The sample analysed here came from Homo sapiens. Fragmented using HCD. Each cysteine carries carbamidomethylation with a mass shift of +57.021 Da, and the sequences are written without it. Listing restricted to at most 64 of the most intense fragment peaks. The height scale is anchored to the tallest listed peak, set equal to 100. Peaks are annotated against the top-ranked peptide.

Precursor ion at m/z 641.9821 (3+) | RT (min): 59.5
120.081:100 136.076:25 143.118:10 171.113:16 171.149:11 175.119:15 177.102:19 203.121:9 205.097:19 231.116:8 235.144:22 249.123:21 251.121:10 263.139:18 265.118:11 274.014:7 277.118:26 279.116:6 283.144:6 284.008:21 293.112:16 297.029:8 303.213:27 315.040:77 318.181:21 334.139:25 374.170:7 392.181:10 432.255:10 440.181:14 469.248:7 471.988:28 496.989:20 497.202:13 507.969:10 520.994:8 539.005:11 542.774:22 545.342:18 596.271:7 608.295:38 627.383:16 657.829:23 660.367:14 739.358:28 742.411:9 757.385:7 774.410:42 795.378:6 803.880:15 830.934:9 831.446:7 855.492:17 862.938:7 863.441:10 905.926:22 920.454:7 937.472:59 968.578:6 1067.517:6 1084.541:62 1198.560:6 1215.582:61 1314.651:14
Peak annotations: 175.119 is y1 +R, 303.213 is y2 +K, 432.255 is y3 +E, 545.342 is y4 +I, 660.367 is y5 +D, 774.410 is y6 +N, 937.472 is y7 +Y, 1084.541 is y8 +F, 542.774 is y8++, 1215.582 is y9 +M, 608.295 is y9++, 1314.651 is y10 +V, 657.829 is y10++, 739.358 is y11++ +Y, 803.880 is y12++ +E, 905.926 is y14++ +GF, 171.113 is b2 +LG, 318.181 is b3 +F, 757.385 is y6-NH3, 920.454 is y7-NH3, 1067.517 is y8-NH3, 1198.560 is y9-NH3, 143.118 is a2, 177.102 is int(GF-CO), 203.121 is int(VM-CO), 205.097 is int(GF), 231.116 is int(VM), 235.144 is int(YV-CO), 249.123 is int(FE-CO), 251.121 is int(MF-CO), 263.139 is int(YV), 265.118 is int(EY-CO), 277.118 is int(FE), 279.116 is int(MF), 293.112 is int(EY), 334.139 is int(GFE), 374.170 is int(EYV-H2O), 392.181 is int(EYV), 440.181 is int(FEY), 497.202 is int(GFEY), 120.081 is Imm-F, 136.076 is Imm-Y
Match: LGFEYVMFYNDIEKR, 99%
Molecular formula: C90H130N20O25S
Precursor mass error: +0.4 ppm
Bonds covered: 14 of 14
Source protein: Acyl-coenzyme A thioesterase THEM4 (THEM4, Q5T1C6)
Neutral mass: 1922.924 Da
Order taken from the database: none